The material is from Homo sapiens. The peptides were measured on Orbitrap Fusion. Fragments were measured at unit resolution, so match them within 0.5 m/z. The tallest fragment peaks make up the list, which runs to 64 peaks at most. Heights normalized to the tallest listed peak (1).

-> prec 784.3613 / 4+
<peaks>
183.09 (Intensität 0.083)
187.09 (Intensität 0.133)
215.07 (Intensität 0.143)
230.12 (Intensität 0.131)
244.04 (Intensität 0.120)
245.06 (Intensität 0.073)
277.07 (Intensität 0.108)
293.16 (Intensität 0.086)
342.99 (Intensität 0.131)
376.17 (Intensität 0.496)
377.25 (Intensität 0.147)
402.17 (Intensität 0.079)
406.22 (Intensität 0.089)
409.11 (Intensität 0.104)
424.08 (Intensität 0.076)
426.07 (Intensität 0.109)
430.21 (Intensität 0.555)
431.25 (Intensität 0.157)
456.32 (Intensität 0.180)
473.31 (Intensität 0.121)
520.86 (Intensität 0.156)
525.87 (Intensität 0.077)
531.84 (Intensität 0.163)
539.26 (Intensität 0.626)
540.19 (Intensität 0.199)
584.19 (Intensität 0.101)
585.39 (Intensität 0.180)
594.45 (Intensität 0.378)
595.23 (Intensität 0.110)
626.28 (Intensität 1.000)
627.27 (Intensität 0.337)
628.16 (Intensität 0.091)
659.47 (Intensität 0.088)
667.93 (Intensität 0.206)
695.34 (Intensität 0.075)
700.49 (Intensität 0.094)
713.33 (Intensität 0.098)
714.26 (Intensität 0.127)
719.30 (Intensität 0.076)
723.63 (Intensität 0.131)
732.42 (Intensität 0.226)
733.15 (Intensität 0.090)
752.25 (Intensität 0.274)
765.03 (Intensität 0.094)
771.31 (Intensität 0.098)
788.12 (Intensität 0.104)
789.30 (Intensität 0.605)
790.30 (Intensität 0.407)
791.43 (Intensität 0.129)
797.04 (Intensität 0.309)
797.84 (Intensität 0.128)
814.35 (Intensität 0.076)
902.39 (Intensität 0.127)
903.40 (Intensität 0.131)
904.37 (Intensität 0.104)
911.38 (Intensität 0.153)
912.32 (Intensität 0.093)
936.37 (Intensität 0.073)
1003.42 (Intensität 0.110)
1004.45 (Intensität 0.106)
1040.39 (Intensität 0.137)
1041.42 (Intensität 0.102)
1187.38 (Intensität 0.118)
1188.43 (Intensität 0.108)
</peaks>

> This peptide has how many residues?
22 residues in total.

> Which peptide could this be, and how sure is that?
[TMT6plex]-SLPGES[Phospho]EEM[Oxidation]M[Oxidation]EEVDQVTLYSYK[TMT6plex]
Est. probability: 98%
Not ruled out: none close

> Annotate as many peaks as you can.
626.28: y_3, 539.26: y_2, 789.30: y_4, 430.21: b_2, 376.17: y_1, 627.27: y_3 isotope, 797.04: b_12-H3PO4(2+), 732.42: b_11-H3PO4(2+), 540.19: y_2 isotope, 431.25: b_2 isotope, 911.38: b_7-H3PO4, 377.25: y_1 isotope, 1040.39: b_8-H3PO4, 902.39: y_5, 1187.38: b_9-H3PO4, 1003.42: y_6, 1188.43: b_9-H3PO4 isotope, 1041.42: b_8-H3PO4 isotope, 584.19: b_4, 771.31: y_4-H2O, 713.33: b_5, 912.32: b_7-H3PO4 isotope, 402.17: a_2, 695.34: b_5-H2O

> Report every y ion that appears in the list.
y1, y2, y3, y4, y5 and y6.

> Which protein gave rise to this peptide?
Inter-alpha-trypsin inhibitor heavy chain H2 (ITIH2, P19823), residues 55 to 76.